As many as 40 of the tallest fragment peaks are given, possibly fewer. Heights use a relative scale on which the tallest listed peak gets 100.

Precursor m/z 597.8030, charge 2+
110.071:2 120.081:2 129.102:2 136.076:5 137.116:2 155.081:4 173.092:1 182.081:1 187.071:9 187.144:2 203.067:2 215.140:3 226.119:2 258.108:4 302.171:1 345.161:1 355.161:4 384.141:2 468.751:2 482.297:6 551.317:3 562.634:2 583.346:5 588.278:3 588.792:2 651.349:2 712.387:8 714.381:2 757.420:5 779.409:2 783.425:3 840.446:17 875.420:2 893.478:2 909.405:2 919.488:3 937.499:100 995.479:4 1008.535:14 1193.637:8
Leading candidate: GEAPGAETPSLR[Label:13C(6)15N(4)]
Match confidence: 99%
Mods: a heavy SILAC label on R12 | Formula: C43[13C]6H81N11[15N]4O19 | Theoretical neutral mass: 1193.5916 Da | Mass error: -0.1 ppm | Backbone bonds with an ion: 7 of 11 | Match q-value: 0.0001 | Protein match: Transmembrane and ubiquitin-like domain-containing protein 1 (TMUB1, Q9BVT8) | Protein positions: 64-75 | Organism: Homo sapiens | Measured neutral mass: 1193.591 Da
Peak labels:
482.297: y4
583.346: y5
712.387: y6
783.425: y7
840.446: y8
937.499: y9
1008.535: y10
187.071: b2
258.108: b3
355.161: b4
919.488: y9-H2O
155.081: PG internal
226.119: APG internal

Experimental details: Sampled organism(s): Homo sapiens. The proteins were cleaved with trypsin. The instrument was Orbitrap Fusion Lumos. Where isotope peaks gave a fragment's charge, it was converted to its singly charged m/z.